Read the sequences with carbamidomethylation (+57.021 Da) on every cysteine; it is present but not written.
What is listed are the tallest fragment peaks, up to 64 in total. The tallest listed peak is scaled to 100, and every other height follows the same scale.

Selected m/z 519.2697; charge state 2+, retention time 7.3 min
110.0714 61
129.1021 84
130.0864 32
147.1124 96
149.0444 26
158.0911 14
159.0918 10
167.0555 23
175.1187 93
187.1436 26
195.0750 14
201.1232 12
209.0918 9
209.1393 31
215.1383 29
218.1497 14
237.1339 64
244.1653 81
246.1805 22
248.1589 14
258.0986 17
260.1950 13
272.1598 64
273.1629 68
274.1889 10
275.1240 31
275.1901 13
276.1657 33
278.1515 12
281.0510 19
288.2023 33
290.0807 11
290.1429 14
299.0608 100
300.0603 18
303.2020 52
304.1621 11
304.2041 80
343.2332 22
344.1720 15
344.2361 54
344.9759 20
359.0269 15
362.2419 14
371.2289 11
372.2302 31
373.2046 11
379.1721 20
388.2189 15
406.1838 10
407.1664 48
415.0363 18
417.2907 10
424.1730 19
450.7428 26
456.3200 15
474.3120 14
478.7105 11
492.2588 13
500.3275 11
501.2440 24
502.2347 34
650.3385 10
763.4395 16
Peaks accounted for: 147.1124 y1 +K, 248.1589 y2 +T, 650.3385 y6, 450.7428 y8 2+ +HL, 275.1240 b2 +HH, 129.1021 y1-H2O, 130.0864 y1-NH3, 373.2046 y7-H2O 2+, 110.0714 H immonium
Ranking:
  HHLSDVTTK - 90%
PTMs: none | Calculated mass: 1036.5302 Da | Mass error: -5.1 ppm | Explained intensity: 20% | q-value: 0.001 | Measured neutral mass: 1036.525 Da | Residues the ladder does not order: S4-T7

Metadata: The sample was sourced from Arabidopsis thaliana. The sample: material: anthers; time: flower stage 12-15; genotype: QQS overexpression (35S:QQS-GFP); extract: anti-GFP immunoprecipitation. Cleavage enzyme: trypsin. How were the spectra acquired? On LTQ, using HCD.